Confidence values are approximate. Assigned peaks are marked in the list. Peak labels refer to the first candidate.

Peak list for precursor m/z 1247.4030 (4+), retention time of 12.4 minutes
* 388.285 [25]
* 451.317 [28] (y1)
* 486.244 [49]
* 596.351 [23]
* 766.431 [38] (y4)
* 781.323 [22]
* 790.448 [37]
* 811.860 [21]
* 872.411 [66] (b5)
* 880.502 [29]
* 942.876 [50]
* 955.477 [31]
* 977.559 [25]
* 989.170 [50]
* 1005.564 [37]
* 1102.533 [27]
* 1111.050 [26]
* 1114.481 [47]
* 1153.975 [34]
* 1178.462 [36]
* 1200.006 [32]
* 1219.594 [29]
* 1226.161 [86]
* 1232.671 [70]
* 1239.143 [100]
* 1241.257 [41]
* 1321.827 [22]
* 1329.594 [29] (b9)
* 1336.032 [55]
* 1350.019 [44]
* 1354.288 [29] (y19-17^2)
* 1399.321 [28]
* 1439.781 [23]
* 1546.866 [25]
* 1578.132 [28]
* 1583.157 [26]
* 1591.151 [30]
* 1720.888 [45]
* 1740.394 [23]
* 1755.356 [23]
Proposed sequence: (tmtpro)-GSYMEVEDNRSQ(deam)VETDDLILK(tmtpro)PGVVHVIDVDRGEEK(tmtpro) picked at isotope +2
Estimated confidence: unlikely, 20%
Not ruled out: (tmtpro)-GSYMEVEDN(deam)RSQVETDDLILK(tmtpro)PGVVHVIDVDRGEEK(tmtpro) picked at isotope +2 - unlikely, 20%; (tmtpro)-GSYMEVEDNRSQVETDDLILK(tmtpro)PGVVHVIDVDRGEEK(tmtpro) picked at isotope +3 - unlikely, 15%
Either deamidation, or the instrument picked a heavier isotope.

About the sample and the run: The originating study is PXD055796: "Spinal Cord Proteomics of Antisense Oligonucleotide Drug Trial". The biological material was derived from Homo sapiens. Urea lysis, LysC/trypsin digestion, HLB desalting, TMT labelling with a pooled internal standard per batch, high-pH reversed-phase offline fractionation, nano C18 180-min gradient, data-dependent HCD MS/MS on Orbitrap Astral. Experimental condition: run type: fraction series; material: spinal cord tissue; extract: high-pH reversed-phase peptide fraction; fraction: 62. Protease for the digest: trypsin. Instrument: Orbitrap Astral; fragmentation: HCD.